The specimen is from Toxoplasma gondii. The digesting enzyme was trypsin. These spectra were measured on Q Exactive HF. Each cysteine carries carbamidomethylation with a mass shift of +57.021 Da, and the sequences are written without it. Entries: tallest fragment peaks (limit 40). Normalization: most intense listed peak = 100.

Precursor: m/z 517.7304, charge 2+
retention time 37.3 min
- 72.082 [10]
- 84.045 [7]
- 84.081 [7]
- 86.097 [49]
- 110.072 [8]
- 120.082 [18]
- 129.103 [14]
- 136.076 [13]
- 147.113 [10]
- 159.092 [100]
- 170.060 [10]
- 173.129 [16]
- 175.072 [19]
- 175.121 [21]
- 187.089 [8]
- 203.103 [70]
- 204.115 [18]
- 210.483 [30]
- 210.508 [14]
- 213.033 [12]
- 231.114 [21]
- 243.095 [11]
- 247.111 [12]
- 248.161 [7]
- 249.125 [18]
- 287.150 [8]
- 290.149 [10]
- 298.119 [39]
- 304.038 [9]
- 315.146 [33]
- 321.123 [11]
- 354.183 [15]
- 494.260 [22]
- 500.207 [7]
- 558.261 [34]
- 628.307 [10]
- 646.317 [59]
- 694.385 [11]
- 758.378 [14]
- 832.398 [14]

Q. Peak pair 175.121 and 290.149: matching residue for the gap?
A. The interval measures 115.028 and matches aspartate (D), residue mass 115.027.

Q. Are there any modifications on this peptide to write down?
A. No modification to report.

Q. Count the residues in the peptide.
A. 8 residues long.

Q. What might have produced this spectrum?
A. DSWENLDR, probability 0.95

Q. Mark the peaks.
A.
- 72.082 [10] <unassigned>
- 84.045 [7] <immonium E-H2O>
- 84.081 [7] <unassigned>
- 86.097 [49] <immonium L/I>
- 110.072 [8] <unassigned>
- 120.082 [18] <unassigned>
- 129.103 [14] <unassigned>
- 136.076 [13] <unassigned>
- 147.113 [10] <unassigned>
- 159.092 [100] <immonium W>
- 170.060 [10] <unassigned>
- 173.129 [16] <unassigned>
- 175.072 [19] <a2>
- 175.121 [21] <y1>
- 187.089 [8] <unassigned>
- 203.103 [70] <unassigned>
- 204.115 [18] <unassigned>
- 210.483 [30] <unassigned>
- 210.508 [14] <unassigned>
- 213.033 [12] <unassigned>
- 231.114 [21] <unassigned>
- 243.095 [11] <unassigned>
- 247.111 [12] <unassigned>
- 248.161 [7] <unassigned>
- 249.125 [18] <unassigned>
- 287.150 [8] <unassigned>
- 290.149 [10] <y2>
- 298.119 [39] <unassigned>
- 304.038 [9] <unassigned>
- 315.146 [33] <y5-NH3(2+)>
- 321.123 [11] <unassigned>
- 354.183 [15] <unassigned>
- 494.260 [22] <unassigned>
- 500.207 [7] <unassigned>
- 558.261 [34] <unassigned>
- 628.307 [10] <y5-H2O>
- 646.317 [59] <y5>
- 694.385 [11] <unassigned>
- 758.378 [14] <unassigned>
- 832.398 [14] <y6>

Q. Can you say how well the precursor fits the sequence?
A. From the calculated m/z, 517.7305, an error of -0.2 ppm follows.

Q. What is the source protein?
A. Microneme protein 21 (TGRH88_042550, A0A7J6K0L7), residues 283 to 290.

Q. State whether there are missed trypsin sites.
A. Missed cleavages: none.

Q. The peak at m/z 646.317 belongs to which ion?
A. m/z 646.317 = y5; the last 5 residues (ENLDR), charge 1+.